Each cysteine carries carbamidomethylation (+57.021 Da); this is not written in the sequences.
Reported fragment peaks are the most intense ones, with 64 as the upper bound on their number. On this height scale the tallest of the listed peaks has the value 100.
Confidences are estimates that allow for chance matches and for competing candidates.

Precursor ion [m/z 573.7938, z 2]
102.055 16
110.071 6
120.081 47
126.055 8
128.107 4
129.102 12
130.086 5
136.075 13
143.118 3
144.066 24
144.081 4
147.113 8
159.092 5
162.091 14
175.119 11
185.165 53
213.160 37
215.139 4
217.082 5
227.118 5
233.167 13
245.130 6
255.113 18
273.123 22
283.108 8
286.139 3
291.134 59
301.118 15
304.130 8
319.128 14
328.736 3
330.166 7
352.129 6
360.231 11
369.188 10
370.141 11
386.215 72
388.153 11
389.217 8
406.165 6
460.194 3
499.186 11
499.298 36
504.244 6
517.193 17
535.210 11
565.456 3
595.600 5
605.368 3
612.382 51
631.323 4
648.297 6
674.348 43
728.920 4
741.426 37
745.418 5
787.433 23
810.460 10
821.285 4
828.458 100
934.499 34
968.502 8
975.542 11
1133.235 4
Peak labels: 175.119 -> y1, 386.215 -> y3, 499.298 -> y4, 612.382 -> y5, 741.426 -> y6, 828.458 -> y7, 975.542 -> y8, 319.128 -> b2, 406.165 -> b3, 535.210 -> b4, 648.297 -> b5, 369.188 -> y3-NH3, 810.460 -> y7-H2O, 301.118 -> b2-H2O, 388.153 -> b3-H2O, 517.193 -> b4-H2O, 144.066 -> a1, 291.134 -> a2, 217.082 -> internal SE, 330.166 -> internal SEL, 102.055 -> imm(E), 120.081 -> imm(F)
Hits: {"[Acetyl]-EFSELLPNR": "99%"}
Mods: acetylation on the N-terminus; Formula: C51H79N13O17; Mass error: +1.2 ppm; Matched intensity: 56%; Bonds covered: 7 of 8; Protein's organism: Homo sapiens; Measured neutral mass: 1145.573 Da

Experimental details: Taxonomy: Homo sapiens. The peptides result from digestion with trypsin. Fragmentation mode: HCD.